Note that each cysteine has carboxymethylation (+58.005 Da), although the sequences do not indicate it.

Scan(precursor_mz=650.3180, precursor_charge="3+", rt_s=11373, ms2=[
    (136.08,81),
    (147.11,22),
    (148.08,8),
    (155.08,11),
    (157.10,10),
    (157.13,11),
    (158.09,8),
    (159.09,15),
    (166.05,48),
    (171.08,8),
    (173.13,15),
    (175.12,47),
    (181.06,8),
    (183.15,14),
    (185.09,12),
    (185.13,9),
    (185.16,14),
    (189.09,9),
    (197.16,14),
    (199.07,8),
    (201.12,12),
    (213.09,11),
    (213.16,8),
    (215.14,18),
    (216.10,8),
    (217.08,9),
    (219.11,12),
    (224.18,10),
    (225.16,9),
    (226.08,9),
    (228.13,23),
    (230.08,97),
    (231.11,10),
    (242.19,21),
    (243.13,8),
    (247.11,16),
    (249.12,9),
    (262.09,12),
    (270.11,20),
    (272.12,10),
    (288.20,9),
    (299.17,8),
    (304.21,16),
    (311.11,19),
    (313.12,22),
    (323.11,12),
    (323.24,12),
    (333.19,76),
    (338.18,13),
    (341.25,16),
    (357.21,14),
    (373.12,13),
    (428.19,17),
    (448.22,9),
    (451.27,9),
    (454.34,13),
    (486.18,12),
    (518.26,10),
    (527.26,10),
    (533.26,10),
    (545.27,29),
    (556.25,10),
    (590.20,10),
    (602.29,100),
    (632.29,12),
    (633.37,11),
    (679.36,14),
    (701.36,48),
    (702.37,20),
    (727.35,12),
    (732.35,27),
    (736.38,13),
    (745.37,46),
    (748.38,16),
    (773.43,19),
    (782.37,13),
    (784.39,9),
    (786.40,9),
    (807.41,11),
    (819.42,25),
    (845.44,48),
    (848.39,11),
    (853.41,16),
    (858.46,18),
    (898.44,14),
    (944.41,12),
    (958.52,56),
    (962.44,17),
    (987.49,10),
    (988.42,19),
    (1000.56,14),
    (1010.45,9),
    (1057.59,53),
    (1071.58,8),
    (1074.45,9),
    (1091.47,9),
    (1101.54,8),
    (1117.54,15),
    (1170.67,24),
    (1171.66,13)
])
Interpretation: LKDTESAIENM[Oxidation]VGPDWK
Probability correct: 0.99
Not ruled out: nothing close
Molecular formula: C84H133N21O30S
Monoisotopic mass: 1947.9248 Da
Error: +3.8 ppm
Matched intensity: 30%
Cleavages seen: 12 of 16
Measured neutral mass: 1947.932 Da
Annotated peaks: 602.29 -> y5; 333.19 -> y2; 701.36 -> y6; 745.37 -> b7; 545.27 -> y4; 147.11 -> y1; 242.19 -> b2; 270.11 -> internal GPD; 858.46 -> b8; 962.44 -> y8; 159.09 -> Imm-W; 357.21 -> b3; 898.44 -> y8-CH4SO; 727.35 -> b7-H2O; 944.41 -> y8-H2O; 848.39 -> y7; 527.26 -> y4-H2O; 224.18 -> b2-H2O; 987.49 -> b9; 784.39 -> y7-CH4SO; 1091.47 -> y9; 225.16 -> b2-NH3; 448.22 -> y3; 1074.45 -> y9-NH3; 216.10 -> y3-NH3 2+; 1101.54 -> b10
Probable co-eluting peptide: KLVILEGELER/2 at m/z 649.89, with 175.12 -> y1; 341.25 -> b3; 454.34 -> b4; 732.35 -> y6; 845.44 -> y7; 958.52 -> y8; 1057.59 -> y9; 1170.67 -> y10

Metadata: The study's record names Callithrix jacchus and Mus musculus. Conditions of this sample: health: normal; time: adult; extract: postsynaptic density fraction. The enzyme used for digestion was trypsin. Setup: Q Exactive HF-X, HCD.